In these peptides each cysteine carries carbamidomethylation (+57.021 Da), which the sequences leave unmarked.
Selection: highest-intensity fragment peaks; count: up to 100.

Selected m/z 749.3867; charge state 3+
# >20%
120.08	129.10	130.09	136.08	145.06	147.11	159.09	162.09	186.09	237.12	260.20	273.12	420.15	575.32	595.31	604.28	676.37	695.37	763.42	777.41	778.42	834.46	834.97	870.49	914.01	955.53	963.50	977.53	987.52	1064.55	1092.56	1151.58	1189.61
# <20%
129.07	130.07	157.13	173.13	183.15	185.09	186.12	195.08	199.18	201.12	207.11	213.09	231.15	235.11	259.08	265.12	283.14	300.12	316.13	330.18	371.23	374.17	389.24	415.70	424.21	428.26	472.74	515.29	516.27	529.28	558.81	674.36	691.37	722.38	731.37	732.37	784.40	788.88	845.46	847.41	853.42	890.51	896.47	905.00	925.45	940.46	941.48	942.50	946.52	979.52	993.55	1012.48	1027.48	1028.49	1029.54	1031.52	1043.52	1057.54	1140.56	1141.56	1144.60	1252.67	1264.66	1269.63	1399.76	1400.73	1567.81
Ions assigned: 129.10 is y1-H2O, 130.09 is y1-NH3, 145.06 is b2, 147.11 is y1, 159.09 is imm. W, 173.13 is int(SL-CO), 185.09 is int(PD-CO), 186.09 is int(GQ), 201.12 is int(SL), 213.09 is int(PD), 260.20 is y2, 273.12 is b3, 300.12 is int(PDS), 316.13 is int(WE), 371.23 is y3-H2O, 389.24 is y3, 415.70 is b8-NH3²⁺, 420.15 is b4, 424.21 is b8²⁺, 428.26 is int(SAIR), 472.74 is b9²⁺, 529.28 is b10²⁺, 575.32 is y4, 595.31 is y10²⁺, 676.37 is y5, 691.37 is y12-H2O²⁺, 777.41 is y6, 778.42 is y13²⁺, 834.97 is y14²⁺, 847.41 is b8, 870.49 is y15²⁺, 890.51 is y7, 905.00 is y16-H2O²⁺, 914.01 is y16²⁺, 955.53 is y17-CH4SO²⁺, 977.53 is y8, 987.52 is y17²⁺, 993.55 is b10-CH4SO, 1057.54 is b10, 1092.56 is y9, 1189.61 is y10, 1269.63 is b12, 1399.76 is y12
Peptide: SGQM[Oxidation]SAIRPLPDSLTTWEIK (confidence 99%)
Calculated mass: 2245.1413 Da | Error: -1.3 ppm | Bonds covered: 18 of 19 | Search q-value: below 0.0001
Probably co-isolated: FSISTEASLDSTLK, charge 2, m/z 749.89; its peaks: 235.11 is b2, 763.42 is y7, 834.46 is y8, 963.50 is y9, 1064.55 is y10, 1151.58 is y11, 1264.66 is y12

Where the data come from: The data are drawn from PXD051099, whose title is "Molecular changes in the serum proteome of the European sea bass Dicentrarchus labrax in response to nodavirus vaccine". The sample was prepared from Dicentrarchus labrax. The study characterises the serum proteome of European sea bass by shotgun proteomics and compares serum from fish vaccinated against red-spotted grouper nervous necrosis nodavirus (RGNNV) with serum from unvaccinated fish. Experimental condition: material: blood serum. The protease used was trypsin. Which instrument? Orbitrap Exploris 480.